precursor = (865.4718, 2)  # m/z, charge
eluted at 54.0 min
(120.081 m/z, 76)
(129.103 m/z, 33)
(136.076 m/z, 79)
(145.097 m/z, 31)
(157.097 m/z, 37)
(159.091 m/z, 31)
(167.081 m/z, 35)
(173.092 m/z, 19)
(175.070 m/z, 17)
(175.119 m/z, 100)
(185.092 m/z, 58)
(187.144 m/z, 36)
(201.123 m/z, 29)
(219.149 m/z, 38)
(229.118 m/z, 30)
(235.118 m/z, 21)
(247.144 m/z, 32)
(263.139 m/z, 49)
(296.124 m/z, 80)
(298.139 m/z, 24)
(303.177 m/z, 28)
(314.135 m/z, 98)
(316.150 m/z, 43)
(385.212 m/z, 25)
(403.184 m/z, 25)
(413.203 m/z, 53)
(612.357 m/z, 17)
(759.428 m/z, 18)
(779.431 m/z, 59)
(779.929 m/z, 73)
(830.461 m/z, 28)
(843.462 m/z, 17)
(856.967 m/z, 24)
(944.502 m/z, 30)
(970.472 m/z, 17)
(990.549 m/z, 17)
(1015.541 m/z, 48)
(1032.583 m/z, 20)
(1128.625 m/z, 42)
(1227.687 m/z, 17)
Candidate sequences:
1. ATPSEVLANAFGLRQR, 90%
Modifications: none; Calculated monoisotopic mass: 1728.9271 Da; Error: +1.1 ppm; Share of listed intensity explained: 60%; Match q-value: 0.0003; Precursor neutral mass: 1728.929 Da
Peak assignments:
| m/z | ion |
|---|---|
| 175.119 | y1 |
| 303.177 | y2 |
| 1032.583 | y9 |
| 779.431 | y14 2+ |
| 173.092 | b2 |
| 612.357 | y5-NH3 |
| 759.428 | y6-NH3 |
| 830.461 | y7-NH3 |
| 944.502 | y8-NH3 |
| 1015.541 | y9-NH3 |
| 1128.625 | y10-NH3 |
| 1227.687 | y11-NH3 |
| 145.097 | a2 |
| 856.967 | precursor-NH3 2+ |
| 296.124 | int(PSE-H2O) |
| 298.139 | int(SEV-H2O) |
| 314.135 | int(PSE) |
| 316.150 | int(SEV) |
| 413.203 | int(PSEV) |
| 120.081 | imm(F) |
| 779.929 | y14 2+ isotope |

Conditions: Digest: trypsin. Fragment ions were generated by HCD.